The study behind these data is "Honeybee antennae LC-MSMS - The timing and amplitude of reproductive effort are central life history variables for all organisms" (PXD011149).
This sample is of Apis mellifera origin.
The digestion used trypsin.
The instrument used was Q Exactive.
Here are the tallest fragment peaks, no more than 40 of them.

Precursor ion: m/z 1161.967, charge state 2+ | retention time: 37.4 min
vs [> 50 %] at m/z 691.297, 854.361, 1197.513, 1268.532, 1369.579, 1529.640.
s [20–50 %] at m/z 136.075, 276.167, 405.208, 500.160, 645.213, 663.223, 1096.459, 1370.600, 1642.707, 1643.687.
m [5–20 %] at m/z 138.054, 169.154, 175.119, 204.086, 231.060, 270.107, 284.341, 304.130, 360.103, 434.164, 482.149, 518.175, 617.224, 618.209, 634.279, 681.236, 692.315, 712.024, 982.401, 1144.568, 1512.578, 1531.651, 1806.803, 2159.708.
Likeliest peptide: DDEGTYIC[Carbamidomethyl]TATNQYGNDETR - high, 90%
Mods: carbamidomethylation on C8
Molecular formula: C93H139N27O41S
Calculated monoisotopic mass: 2321.9342 Da
Intensity explained: 75%
Cleavages seen: 15 of 19
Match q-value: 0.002
Source protein: Succinate--CoA ligase [GDP-forming] subunit beta, mitochondrial (LOC725169, A0A7M7L8V2)
Organism: Apis mellifera
Marked peaks: Y immonium = 136.075, y1+ = 175.119, b2+ = 231.060, y2+ = 276.167, b3+ = 360.103, y3+ = 405.208, b5-H2O+ = 500.160, b5+ = 518.175, y5+ = 634.279, b6-H2O+ = 663.223, b6+ = 681.236, y6+ = 691.297, y7+ = 854.361, y9+ = 1096.459, y10+ = 1197.513, y11+ = 1268.532, y12+ = 1369.579, y13-NH3+ = 1512.578, y13+ = 1529.640, y14+ = 1642.707